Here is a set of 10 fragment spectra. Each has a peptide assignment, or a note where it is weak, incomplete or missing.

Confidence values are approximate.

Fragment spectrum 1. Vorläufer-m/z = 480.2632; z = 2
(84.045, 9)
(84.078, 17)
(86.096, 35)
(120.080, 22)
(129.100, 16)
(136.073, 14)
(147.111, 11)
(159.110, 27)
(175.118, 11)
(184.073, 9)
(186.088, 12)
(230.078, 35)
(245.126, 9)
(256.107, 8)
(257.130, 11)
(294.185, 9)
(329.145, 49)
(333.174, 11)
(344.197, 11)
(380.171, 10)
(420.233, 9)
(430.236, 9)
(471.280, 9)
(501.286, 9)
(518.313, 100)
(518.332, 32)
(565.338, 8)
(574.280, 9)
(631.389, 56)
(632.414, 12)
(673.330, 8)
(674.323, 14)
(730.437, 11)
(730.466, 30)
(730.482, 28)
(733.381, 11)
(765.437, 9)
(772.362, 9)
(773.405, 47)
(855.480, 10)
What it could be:
* NDVIPFVR, 50%
Peak labels: 175.12 is y(1), 518.31 is y(4), 631.39 is y(5), 730.47 is y(6), 230.08 is b(2), 329.15 is b(3), 501.29 is y(4)-NH3, 344.20 is internal-PFV, 86.10 is imm L/I, 120.08 is imm F

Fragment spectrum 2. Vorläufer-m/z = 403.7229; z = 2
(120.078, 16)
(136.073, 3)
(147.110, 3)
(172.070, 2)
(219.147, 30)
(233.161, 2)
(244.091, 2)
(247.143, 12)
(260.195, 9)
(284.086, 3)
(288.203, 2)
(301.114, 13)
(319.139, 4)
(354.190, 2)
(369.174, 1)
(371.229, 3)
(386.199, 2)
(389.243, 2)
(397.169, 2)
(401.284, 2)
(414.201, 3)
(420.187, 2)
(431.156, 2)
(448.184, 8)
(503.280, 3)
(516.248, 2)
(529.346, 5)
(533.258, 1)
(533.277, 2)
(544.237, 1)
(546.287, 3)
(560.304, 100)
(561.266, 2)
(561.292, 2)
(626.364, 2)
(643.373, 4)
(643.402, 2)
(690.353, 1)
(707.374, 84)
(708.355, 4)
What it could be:
* VFGNEIK, 95%
PTMs: none | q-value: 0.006 | Organism: Homo sapiens
Peak labels: 147.11 is y(1), 260.20 is y(2), 389.24 is y(3), 503.28 is y(4), 560.30 is y(5), 707.37 is y(6), 354.19 is y(6)++, 247.14 is b(2), 371.23 is y(3)-H2O, 690.35 is y(6)-NH3, 219.15 is a(2), 172.07 is internal-GN, 244.09 is internal-NE, 301.11 is internal-GNE, 319.14 is internal-FGN, 448.18 is internal-FGNE, 120.08 is imm F

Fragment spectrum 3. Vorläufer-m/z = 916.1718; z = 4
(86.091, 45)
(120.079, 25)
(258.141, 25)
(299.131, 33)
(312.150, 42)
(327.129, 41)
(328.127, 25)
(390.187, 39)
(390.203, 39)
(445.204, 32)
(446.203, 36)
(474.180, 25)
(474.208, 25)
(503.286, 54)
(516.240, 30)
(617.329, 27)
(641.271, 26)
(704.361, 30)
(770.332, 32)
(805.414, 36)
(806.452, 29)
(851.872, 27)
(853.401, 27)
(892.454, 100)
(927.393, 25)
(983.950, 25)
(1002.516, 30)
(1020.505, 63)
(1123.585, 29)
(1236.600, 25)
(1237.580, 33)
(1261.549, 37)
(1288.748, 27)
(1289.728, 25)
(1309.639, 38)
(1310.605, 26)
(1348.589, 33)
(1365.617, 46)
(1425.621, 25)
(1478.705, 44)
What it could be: unassigned

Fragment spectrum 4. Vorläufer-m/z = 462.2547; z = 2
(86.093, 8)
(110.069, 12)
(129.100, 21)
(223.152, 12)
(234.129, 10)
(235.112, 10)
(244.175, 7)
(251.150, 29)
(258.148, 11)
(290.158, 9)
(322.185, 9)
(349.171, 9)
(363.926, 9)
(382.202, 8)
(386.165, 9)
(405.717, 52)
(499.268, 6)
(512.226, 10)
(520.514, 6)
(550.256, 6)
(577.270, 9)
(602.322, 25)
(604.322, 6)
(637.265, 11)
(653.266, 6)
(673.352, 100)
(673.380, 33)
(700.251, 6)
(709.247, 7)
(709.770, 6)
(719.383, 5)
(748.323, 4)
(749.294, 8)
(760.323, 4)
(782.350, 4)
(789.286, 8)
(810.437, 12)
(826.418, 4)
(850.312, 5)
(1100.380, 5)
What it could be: not identified

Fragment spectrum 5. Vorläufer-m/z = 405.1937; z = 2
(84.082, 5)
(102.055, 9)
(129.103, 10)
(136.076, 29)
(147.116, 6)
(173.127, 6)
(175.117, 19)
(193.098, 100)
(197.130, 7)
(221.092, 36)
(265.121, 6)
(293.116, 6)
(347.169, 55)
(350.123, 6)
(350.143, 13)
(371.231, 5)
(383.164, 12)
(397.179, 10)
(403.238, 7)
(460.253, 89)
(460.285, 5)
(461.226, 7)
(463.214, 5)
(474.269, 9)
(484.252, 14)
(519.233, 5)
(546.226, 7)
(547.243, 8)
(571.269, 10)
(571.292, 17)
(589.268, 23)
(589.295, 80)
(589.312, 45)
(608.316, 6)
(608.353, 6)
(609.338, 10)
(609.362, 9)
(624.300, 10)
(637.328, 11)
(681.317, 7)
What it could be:
* GYEIGDR, 50%
Peak labels: 175.12 is y(1), 347.17 is y(3), 460.25 is y(4), 589.30 is y(5), 221.09 is b(2), 463.21 is b(4), 571.29 is y(5)-H2O, 193.10 is a(2), 265.12 is internal-YE-CO, 293.12 is internal-YE, 102.06 is imm E, 136.08 is imm Y

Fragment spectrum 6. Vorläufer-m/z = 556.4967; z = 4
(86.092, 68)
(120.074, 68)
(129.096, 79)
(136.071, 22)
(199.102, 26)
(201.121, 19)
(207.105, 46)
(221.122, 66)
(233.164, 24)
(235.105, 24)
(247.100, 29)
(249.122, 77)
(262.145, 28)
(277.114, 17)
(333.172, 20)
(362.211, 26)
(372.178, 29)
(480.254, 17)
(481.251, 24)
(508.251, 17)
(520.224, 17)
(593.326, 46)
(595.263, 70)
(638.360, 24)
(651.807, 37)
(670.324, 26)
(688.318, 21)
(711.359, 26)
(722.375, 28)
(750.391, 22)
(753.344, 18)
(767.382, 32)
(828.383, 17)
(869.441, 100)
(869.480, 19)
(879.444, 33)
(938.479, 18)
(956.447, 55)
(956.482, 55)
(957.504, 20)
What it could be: not identified

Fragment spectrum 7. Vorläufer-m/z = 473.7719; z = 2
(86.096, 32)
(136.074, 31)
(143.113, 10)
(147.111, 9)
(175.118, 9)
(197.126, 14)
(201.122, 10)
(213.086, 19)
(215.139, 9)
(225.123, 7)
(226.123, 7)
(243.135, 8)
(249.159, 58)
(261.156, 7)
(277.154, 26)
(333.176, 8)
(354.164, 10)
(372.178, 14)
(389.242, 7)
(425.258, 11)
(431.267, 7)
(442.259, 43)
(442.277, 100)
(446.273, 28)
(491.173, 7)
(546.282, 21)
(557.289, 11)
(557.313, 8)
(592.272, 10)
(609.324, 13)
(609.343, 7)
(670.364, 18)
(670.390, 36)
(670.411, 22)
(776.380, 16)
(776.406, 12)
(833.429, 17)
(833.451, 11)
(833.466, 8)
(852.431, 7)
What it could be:
* LYLDPGLR, 90%
PTMs: none | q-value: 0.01 | Organism: Homo sapiens
Peak labels: 175.12 is y(1), 442.28 is y(4), 557.31 is y(5), 670.39 is y(6), 833.45 is y(7), 277.15 is b(2), 425.26 is y(4)-NH3, 249.16 is a(2), 213.09 is internal-DP, 86.10 is imm L/I, 136.07 is imm Y

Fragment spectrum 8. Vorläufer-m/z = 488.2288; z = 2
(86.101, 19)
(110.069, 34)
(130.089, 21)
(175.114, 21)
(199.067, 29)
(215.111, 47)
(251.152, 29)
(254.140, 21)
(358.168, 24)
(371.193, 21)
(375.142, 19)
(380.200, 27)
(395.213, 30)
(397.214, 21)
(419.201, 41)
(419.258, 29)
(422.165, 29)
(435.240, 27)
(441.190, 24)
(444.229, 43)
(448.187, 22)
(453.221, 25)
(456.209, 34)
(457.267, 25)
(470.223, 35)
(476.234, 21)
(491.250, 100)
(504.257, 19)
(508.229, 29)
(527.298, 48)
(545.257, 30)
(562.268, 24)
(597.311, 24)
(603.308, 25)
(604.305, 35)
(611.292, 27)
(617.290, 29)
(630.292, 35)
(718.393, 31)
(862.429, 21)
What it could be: unassigned

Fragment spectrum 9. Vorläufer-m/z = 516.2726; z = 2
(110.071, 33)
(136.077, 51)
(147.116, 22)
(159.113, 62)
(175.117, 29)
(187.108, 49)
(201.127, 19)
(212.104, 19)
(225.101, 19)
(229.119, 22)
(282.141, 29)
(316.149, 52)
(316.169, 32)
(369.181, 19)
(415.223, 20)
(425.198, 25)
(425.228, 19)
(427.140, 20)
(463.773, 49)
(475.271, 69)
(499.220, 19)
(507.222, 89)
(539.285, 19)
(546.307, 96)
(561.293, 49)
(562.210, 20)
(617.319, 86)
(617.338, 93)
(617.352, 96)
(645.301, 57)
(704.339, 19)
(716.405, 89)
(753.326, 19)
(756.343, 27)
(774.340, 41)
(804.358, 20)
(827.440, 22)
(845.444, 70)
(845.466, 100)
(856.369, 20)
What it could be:
* SVEVAAGATAR, 90%
PTMs: none | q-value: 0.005 | Organism: Homo sapiens
Peak labels: 175.12 is y(1), 475.27 is y(5), 546.31 is y(6), 617.34 is y(7), 716.41 is y(8), 845.44 is y(9), 187.11 is b(2), 316.15 is b(3), 415.22 is b(4), 827.44 is y(9)-H2O, 539.29 is b(6)-H2O, 159.11 is a(2)

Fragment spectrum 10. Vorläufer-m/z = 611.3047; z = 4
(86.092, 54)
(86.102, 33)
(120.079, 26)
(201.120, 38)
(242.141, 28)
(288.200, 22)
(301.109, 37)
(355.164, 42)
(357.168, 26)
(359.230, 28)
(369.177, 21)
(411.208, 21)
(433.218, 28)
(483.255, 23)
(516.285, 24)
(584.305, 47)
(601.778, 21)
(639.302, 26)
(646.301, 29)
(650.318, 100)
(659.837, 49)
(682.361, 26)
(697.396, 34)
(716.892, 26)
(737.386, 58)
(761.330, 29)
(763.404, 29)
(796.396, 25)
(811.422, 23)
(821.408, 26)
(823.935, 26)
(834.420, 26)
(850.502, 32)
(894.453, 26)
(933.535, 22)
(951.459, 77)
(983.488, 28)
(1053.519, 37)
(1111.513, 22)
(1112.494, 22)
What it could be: no confident match

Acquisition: The sample material stems from Homo sapiens. Protease: trypsin. Instrument | TripleTOF 5600.